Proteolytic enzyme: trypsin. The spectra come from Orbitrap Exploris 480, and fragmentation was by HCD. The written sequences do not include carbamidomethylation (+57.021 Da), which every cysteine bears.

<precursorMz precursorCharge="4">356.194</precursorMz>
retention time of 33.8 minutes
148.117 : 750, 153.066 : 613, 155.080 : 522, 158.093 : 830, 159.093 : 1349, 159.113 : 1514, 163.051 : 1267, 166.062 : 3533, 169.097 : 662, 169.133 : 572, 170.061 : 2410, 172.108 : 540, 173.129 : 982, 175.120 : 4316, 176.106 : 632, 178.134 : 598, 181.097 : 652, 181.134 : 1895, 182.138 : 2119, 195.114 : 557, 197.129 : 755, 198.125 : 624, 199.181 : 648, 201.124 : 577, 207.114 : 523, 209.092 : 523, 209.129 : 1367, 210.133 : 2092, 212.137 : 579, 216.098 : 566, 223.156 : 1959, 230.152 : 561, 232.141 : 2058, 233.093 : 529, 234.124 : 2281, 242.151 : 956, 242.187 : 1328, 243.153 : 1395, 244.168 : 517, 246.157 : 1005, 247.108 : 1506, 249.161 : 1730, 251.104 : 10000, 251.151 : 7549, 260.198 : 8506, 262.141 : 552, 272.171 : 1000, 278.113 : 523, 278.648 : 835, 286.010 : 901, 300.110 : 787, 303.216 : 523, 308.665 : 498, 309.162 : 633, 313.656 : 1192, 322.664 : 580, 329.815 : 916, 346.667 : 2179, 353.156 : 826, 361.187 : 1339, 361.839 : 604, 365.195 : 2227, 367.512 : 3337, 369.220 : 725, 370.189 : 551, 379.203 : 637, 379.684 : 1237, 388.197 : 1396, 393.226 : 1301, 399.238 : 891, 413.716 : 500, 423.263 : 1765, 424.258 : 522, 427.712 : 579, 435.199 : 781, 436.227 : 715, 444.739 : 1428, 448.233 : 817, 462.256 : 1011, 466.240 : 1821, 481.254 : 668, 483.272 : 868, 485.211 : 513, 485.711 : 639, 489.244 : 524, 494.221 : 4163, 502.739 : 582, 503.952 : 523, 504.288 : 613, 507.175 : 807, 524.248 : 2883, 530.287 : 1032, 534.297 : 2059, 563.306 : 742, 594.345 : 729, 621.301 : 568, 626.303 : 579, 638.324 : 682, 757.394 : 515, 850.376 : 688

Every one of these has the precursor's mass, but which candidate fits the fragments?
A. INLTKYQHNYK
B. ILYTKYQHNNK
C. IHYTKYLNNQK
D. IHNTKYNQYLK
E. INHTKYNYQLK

It's D: IHNTKYNQYLK. Count the b and y ions that match: 2 for A, 2 for B, 3 for C, 12 for D and 9 for E.

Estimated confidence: 0.99
Fragment assignments:
260.198 → y2
423.263 → y3
212.137 → y3^2
251.151 → b2
365.195 → b3
466.240 → b4
594.345 → b5
757.394 → b6
379.203 → b6^2
436.227 → b7^2
388.197 → b9^3
638.324 → b10^2
242.187 → y2-18
534.297 → y4-17
448.233 → b4-18
427.712 → b7-17^2
223.156 → a2
353.156 → internal HNT
481.254 → internal HNTK